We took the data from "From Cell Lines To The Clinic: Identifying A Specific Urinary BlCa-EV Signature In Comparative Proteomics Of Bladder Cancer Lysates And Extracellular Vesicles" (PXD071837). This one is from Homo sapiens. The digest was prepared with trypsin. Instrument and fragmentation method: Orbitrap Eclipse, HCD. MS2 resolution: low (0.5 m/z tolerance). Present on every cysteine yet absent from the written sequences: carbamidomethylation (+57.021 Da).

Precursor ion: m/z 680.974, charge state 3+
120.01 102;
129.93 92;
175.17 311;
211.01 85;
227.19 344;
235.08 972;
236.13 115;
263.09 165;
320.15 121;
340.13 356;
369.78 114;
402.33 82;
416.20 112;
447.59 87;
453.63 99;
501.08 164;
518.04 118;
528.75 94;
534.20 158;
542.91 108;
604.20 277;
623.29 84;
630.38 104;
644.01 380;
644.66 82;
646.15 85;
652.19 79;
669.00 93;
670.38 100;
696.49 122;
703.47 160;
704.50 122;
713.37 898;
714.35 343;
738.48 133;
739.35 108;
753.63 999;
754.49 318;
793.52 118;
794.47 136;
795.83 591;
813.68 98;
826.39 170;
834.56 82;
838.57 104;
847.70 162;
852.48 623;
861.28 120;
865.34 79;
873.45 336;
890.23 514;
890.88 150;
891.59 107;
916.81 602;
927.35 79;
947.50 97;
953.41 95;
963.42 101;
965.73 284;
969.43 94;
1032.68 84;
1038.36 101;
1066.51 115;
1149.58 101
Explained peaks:
175.17  y1
713.37  y6
826.39  y7
1149.58  y10
753.63  y13^2+
861.28  y15^2+
263.09  b2
320.15  b3
890.88  b16^2+
235.08  a2
120.01  imm. F
714.35  y6 M+1
Possible sequences:
- DFGSEPQMADHLPPQESR, 0.99
Modifications: none
Calculated monoisotopic mass: 2039.9007 Da
Matched intensity: 33%
Bond coverage: 8 of 17
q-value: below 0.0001
Protein match: YLP motif-containing protein 1 (YLPM1, P49750)
Location: 1478-1495
Protein's organism: Homo sapiens
Order not fixed by the main ion series: D1-F2, S4-E5, P6-M8, A9-H11, P13-E16